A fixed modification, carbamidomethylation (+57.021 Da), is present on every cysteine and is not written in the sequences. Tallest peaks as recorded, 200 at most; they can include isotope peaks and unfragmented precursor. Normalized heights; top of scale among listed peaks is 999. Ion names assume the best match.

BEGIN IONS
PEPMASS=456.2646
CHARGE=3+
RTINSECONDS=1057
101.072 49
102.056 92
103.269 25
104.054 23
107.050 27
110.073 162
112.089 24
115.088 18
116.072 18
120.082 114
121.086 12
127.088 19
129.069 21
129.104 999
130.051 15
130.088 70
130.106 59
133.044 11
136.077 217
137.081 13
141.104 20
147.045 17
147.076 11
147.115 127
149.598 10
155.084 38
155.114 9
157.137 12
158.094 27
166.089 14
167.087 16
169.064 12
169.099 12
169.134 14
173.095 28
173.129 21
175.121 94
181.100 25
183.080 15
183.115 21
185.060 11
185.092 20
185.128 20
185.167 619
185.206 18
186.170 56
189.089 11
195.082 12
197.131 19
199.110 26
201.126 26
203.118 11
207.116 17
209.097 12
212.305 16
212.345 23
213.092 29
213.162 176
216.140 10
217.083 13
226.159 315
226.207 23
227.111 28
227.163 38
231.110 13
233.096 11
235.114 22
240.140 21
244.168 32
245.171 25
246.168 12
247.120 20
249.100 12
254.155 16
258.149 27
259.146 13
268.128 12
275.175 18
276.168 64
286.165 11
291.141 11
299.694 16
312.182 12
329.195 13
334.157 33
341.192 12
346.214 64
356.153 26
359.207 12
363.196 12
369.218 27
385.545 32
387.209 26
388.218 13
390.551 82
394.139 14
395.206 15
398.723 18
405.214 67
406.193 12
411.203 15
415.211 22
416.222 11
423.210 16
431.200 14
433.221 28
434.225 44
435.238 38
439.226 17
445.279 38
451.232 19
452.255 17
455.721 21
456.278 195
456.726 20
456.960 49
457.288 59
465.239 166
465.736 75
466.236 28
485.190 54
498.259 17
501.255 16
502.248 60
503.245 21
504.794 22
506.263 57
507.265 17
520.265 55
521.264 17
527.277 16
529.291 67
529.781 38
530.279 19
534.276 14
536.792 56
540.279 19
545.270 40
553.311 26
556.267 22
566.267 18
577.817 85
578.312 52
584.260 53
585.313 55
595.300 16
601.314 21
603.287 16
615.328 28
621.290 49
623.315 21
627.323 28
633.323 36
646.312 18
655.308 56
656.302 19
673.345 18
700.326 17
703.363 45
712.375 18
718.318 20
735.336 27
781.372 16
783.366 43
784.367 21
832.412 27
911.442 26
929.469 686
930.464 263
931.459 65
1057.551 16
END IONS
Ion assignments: 147.115 is y1 +K | 275.175 is y2 +Q | 346.214 is y3 +A | 445.279 is y4 +V | 703.363 is y6 +EE | 832.412 is y7 +E | 929.469 is y8 +P | 465.239 is y8^2 | 1057.551 is y9 +K | 529.291 is y9^2 | 577.817 is y10^2 +P | 385.545 is y10^3 | 213.162 is b2 +IV | 129.104 is y1-H2O | 130.088 is y1-NH3 | 258.149 is y2-NH3 | 911.442 is y8-H2O | 185.167 is a2 | 356.153 is int. PEE | 452.255 is int. PKPE | 485.190 is int. PEEE | 584.260 is int. PEEEV | 101.072 is immonium Q | 102.056 is immonium E | 130.106 is y1-H2O M+1 | 186.170 is a2 M+1 | 465.736 is y8^2 M+1 | 466.236 is y8^2 M+2 | 930.464 is y8 M+1 | 931.459 is y8 M+2
Peptide: IVPKPEEEVAQK (very strong)
Mods: none
Calculated monoisotopic mass: 1365.7504 Da
Protein match: Large ribosomal subunit protein uL22 (RPL17, P18621)
Protein's organism: Homo sapiens
Measured neutral mass: 1365.772 Da

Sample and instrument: Taxon: Homo sapiens. The enzyme used for digestion was trypsin. Spectra were acquired by HCD fragmentation; the instrument was Q Exactive.